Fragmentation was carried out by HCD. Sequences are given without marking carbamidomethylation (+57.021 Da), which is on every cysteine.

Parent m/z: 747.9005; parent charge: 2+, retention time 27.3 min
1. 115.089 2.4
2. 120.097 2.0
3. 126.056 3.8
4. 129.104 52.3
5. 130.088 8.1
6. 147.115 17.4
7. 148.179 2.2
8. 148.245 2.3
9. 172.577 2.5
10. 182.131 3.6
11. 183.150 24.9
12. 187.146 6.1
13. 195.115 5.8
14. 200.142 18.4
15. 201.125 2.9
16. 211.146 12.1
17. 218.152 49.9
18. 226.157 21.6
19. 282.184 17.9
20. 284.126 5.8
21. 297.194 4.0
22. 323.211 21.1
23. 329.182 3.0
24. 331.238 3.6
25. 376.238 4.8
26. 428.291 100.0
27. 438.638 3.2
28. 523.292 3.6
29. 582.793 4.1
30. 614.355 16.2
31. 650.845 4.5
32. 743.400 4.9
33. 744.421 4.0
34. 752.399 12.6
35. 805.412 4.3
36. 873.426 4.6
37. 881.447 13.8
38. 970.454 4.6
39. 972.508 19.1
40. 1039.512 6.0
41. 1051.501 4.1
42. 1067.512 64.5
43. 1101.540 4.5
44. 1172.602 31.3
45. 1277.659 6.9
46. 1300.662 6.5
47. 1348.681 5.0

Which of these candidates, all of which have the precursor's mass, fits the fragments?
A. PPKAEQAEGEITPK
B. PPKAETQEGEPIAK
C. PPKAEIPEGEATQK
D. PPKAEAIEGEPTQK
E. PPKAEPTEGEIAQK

B
The counts of b and y ions that match are 10 for A, 18 for B, 10 for C, 10 for D and 10 for E.

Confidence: near certain
Interpreted peaks: 428.291 -> y4, 1067.512 -> b10, 129.104 -> y1-H2O, 218.152 -> y2, 1172.602 -> y11, 183.150 -> internal PI-CO, 226.157 -> internal PK, 323.211 -> b3, 972.508 -> y9, 200.142 -> y2-H2O, 282.184 -> internal PIA, 147.115 -> y1, 614.355 -> y6, 881.447 -> b8, 752.399 -> b7, 211.146 -> internal PI, 130.088 -> y1-NH3, 1277.659 -> b12, 1039.512 -> a10, 195.115 -> b2, 284.126 -> internal GEP, 1348.681 -> b13, 743.400 -> y7, 376.238 -> b4-H2O, 650.845 -> y12++, 1101.540 -> y10, 582.793 -> b11++, 297.194 -> internal PKA, 523.292 -> b5, 331.238 -> y3, 329.182 -> internal KAE, 201.125 -> y2-NH3